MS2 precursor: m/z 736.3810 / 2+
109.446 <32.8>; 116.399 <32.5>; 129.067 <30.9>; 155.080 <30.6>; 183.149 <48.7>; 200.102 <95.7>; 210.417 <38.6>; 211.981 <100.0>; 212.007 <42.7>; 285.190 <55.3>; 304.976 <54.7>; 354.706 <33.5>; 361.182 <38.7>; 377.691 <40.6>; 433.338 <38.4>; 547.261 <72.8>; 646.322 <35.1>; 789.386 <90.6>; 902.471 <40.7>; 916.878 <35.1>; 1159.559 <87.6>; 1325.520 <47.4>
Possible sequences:
- AGAIEQLE[+14.0157]VWGER (90%)
Molecular formula: C65H102N18O21 | Error: +0.5 ppm | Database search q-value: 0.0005 | Species: Bacillus subtilis | Precursor neutral mass: 1470.747 Da
Explained peaks: b2 at 129.067; b3 at 200.102; y3 at 361.182; y4 at 547.261; y5 at 646.322; y6 at 789.386; y7 at 902.471

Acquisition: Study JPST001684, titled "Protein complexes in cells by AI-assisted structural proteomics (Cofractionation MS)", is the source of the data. Material from Bacillus subtilis subsp. subtilis str. 168 was analysed. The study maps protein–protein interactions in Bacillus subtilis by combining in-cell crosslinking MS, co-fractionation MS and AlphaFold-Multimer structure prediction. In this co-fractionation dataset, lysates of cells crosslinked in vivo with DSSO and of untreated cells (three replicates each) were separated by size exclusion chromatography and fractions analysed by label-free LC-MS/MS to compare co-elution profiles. Conditions of this sample: strain: 168. Cleaved with trypsin. Recorded on Q Exactive.